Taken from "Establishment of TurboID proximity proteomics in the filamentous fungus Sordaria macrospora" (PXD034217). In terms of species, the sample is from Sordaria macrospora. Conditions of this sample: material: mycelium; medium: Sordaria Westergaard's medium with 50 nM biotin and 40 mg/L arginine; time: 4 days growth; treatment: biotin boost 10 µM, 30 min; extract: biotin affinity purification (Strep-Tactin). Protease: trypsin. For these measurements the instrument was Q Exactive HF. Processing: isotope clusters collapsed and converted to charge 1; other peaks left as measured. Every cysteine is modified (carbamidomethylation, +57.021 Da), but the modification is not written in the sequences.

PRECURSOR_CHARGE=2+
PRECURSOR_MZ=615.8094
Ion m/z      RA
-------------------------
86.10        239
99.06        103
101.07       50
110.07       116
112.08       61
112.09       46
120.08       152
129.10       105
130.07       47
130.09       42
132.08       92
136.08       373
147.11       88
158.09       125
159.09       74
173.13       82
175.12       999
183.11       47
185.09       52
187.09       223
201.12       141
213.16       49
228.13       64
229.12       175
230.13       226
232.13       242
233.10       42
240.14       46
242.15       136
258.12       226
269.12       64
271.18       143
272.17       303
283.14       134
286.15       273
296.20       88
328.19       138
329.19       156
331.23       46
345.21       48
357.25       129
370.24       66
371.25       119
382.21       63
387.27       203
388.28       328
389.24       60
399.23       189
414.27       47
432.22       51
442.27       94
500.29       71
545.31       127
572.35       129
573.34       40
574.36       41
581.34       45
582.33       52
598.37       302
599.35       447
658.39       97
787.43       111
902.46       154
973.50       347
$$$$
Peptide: AWADEIIQER
Confidence in the match: very high
Other possibilities: none
Molecular formula: C54H83N15O18
Error: +0.2 ppm
Explained intensity: 34%
Bond coverage: 7 of 9
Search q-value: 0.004
Protein match: 5'-deoxynucleotidase (SMACR_01136, A0A8S8ZU13)
Organism: Sordaria macrospora
Measured neutral mass: 1229.604 Da
Peak identities:
- 86.10: imm(L/I)
- 101.07: imm(Q)
- 112.09: imm(R-NH3)
- 158.09: y(1)-NH3
- 159.09: imm(W)
- 175.12: y(1)
- 230.13: a(2)
- 258.12: b(2)
- 286.15: y(2)-H2O
- 432.22: y(3)
- 545.31: y(4)
- 658.39: y(5)
- 787.43: y(6)
- 902.46: y(7)
- 973.50: y(8)